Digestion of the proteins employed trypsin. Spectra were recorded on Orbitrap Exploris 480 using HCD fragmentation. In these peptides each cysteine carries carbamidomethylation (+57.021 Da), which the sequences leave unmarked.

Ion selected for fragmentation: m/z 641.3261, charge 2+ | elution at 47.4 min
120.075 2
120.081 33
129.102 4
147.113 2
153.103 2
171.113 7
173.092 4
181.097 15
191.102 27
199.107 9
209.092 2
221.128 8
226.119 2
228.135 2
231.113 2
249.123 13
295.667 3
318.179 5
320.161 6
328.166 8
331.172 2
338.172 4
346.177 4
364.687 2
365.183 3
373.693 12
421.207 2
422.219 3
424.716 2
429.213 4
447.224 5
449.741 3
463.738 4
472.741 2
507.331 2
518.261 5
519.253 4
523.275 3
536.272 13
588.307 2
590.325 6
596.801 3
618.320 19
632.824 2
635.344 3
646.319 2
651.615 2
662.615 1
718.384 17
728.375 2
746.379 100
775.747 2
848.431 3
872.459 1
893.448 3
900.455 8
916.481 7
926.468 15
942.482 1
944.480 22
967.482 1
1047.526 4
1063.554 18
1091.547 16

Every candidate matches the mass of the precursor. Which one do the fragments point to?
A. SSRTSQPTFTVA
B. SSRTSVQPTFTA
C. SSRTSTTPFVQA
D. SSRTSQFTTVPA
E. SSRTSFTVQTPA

Answer: B
Matching b and y ions: 4 for A, 13 for B, 3 for C, 4 for D and 3 for E.

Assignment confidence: 99%
What each peak is: 746.379 b(7) | 120.081 immonium F | 191.102 y(2) | 944.480 b(9) | 618.320 b(6) | 1063.554 a(10) | 718.384 a(7) | 1091.547 b(10) | 926.468 b(9)-18 | 181.097 int PT-18 | 249.123 int TF | 536.272 y(5) | 373.693 b(7)^2 | 199.107 int PT | 221.128 int TF-28 | 328.166 int PTF-18 | 916.481 a(9) | 171.113 int PT-28 | 590.325 a(6) | 320.161 y(3)-18 | 518.261 y(5)-18 | 447.224 int PTFT | 463.738 b(9)-18^2 | 346.177 int PTF | 338.172 y(3) | 173.092 y(2)-18 | 519.253 b(5) | 365.183 b(7)-17^2 | 596.801 b(11)^2 | 422.219 b(8)^2 | 472.741 b(9)^2 | 231.113 int TF-18 | 364.687 b(7)-18^2 | 228.135 int VQ | 421.207 y(4)-18 | 331.172 b(3) | 646.319 y(6)-18 | 226.119 int QP | 728.375 b(7)-18